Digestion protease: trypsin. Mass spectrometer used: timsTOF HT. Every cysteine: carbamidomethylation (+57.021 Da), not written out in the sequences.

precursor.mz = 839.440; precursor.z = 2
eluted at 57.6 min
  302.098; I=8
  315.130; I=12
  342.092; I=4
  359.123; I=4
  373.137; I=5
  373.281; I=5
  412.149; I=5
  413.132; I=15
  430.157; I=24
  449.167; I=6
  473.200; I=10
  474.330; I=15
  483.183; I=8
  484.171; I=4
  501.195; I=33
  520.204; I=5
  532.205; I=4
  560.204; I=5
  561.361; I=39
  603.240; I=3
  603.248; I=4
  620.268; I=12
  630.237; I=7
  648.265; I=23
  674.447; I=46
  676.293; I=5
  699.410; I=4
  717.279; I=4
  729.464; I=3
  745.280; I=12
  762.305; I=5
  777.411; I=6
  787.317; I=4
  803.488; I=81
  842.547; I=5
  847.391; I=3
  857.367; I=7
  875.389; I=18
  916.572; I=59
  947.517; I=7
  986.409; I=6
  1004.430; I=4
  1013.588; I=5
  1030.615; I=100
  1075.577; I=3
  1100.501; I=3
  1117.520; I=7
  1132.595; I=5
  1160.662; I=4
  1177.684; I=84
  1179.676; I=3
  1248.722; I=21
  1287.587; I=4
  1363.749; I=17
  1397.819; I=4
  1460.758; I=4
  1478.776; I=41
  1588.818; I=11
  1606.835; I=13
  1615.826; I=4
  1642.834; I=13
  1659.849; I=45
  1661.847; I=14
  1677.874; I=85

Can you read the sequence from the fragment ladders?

The precursor at m/z 839.440, charge 2+, has a neutral mass of 1676.865 Da.

y series (read from the C-terminus; start 19.018, water plus a proton):
y(n) 373.281: +354.263 = a gap, left open
y(n) 474.330: +101.049 = T
y(n) 561.361: +87.031 = S
y(n) 674.447: +113.086 = L/I
y(n) 803.488: +129.041 = E
y(n) 916.572: +113.084 = L/I
y(n) 1030.615: +114.043 = N
y(n) 1177.684: +147.069 = F
y(n) 1248.722: +71.038 = A
y(n) 1363.749: +115.027 = D
y(n) 1478.776: +115.027 = D
y(n) 1606.835: +128.059 = Q
Delta (MH+ - last y): 71.04 = A

The b series goes from the N-terminus, and its starting value is a proton (1.007):
b(n) 315.130: +314.123 = a gap, perhaps Q + W
b(n) 430.157: +115.027 = D
b(n) 501.195: +71.038 = A
b(n) 648.265: +147.070 = F
b(n) 762.305: +114.040 = N
b(n) 875.389: +113.084 = L/I
b(n) 1004.430: +129.041 = E
b(n) 1117.520: +113.090 = L/I

That gives AQDDAFNLELST[354.263 Da]; these steps do not settle the rest. Leu and Ile weigh the same, so both are written L.

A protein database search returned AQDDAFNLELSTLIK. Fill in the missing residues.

LIK accounts for the 354.263 gap (calc. 354.263).
Total: 1676.862 Da calculated, 1676.865 Da from the precursor.

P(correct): 99%
Annotation: 302.10 (internal DDA); 315.13 (b3); 359.12 (internal QDD); 373.28 (y3); 412.15 (b4-H2O); 413.13 (b4-NH3); 430.16 (b4); 449.17 (internal DDAF); 473.20 (a5); 474.33 (y4); 483.18 (b5-H2O); 484.17 (b5-NH3); 501.20 (b5); 561.36 (y5); 620.27 (a6); 648.27 (b6); 674.45 (y6); 745.28 (b7-NH3); 762.31 (b7); 803.49 (y7); 847.39 (a8); 875.39 (b8); 916.57 (y8); 1004.43 (b9); 1013.59 (y9-NH3); 1030.62 (y9); 1117.52 (b10); 1160.66 (y10-NH3); 1177.68 (y10); 1248.72 (y11); 1287.59 (b12-H2O); 1363.75 (y12); 1460.76 (y13-H2O); 1478.78 (y13); 1588.82 (y14-H2O); 1606.84 (y14); 1677.87 (p)
Likely co-fragmented peptide: LGVTNPGTAYYMLGGAGLDVTSVTR, charge 3, m/z 838.42; its peaks: 777.41 (y7); 947.52 (y9); 1075.58 (y11); 1132.60 (y12)